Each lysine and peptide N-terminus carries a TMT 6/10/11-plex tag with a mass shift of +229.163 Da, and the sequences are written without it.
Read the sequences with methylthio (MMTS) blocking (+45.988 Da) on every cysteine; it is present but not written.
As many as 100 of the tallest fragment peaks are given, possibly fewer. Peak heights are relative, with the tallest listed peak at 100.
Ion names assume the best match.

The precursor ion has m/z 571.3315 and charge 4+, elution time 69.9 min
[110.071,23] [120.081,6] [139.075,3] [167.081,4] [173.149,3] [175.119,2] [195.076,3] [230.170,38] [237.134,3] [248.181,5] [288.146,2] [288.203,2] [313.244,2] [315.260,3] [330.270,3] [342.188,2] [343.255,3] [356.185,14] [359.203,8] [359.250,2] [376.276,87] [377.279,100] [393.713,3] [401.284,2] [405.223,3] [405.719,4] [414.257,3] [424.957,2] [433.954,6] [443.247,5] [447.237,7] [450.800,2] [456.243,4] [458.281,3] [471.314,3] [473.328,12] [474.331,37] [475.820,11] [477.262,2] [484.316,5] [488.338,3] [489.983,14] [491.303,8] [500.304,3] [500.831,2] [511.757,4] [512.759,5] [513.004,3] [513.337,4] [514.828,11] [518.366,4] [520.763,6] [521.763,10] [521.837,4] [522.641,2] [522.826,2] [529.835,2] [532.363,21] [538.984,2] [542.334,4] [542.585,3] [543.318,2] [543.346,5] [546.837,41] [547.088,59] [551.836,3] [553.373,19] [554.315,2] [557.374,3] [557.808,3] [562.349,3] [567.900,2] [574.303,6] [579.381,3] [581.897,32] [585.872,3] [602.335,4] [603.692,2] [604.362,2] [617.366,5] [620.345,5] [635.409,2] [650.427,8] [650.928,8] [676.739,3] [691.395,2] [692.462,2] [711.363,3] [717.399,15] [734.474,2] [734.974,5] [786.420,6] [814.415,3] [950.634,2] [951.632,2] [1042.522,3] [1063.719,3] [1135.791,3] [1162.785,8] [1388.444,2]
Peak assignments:
mz,ion
376.276,y1 +K
491.303,y2 +D
620.345,y3 +E
717.399,y4 +P
359.203,y4++
950.634,b6
475.820,b6++
1063.719,b7 +L
532.363,b7++
1162.785,b8 +V
581.897,b8++
650.427,b9++ +H
433.954,b9+++
522.641,b11+++ +VS(ph)
359.250,y1-NH3
602.335,y3-H2O
786.420,y5-H3PO4
393.713,y5-H3PO4++
443.247,y6-H3PO4++
579.381,b3-NH3
692.462,b4-NH3
734.474,b11-H3PO4++
546.837,p-H3PO4++++
110.071,H immonium
230.170,intact tag
547.088,p-H3PO4++++ iso1
650.928,b9++ iso1
951.632,b6 iso1
Candidate: RPLILQLVHVS(ph)PEDK - 0.99
Modified residues: phosphorylation on S11
Calculated monoisotopic mass: 2281.2965 Da
Precursor mass error: +0.2 ppm
Cleavages seen: 8 of 14
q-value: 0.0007
Protein: Dynamin-1-like protein (Dnm1l, Q8K1M6)
Organism: Mus musculus
Measured neutral mass: 2281.297 Da
Residues the ladder does not order: R1-Q6, V10-S11

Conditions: The sample was taken from Mus musculus. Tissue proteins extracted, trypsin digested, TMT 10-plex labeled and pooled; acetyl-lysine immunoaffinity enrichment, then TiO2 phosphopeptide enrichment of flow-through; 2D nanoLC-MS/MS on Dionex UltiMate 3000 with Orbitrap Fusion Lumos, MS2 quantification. Recorded for this sample: strain: C57BL/6J; material: quadriceps muscle; extract: TiO2 phosphopeptide enrichment (acetyl-lysine flow-through); sex: female; mixed groups: young, aged, aged + Corylin, pooled reference. Proteolytic enzyme: trypsin. Spectra were acquired on Orbitrap Fusion Lumos.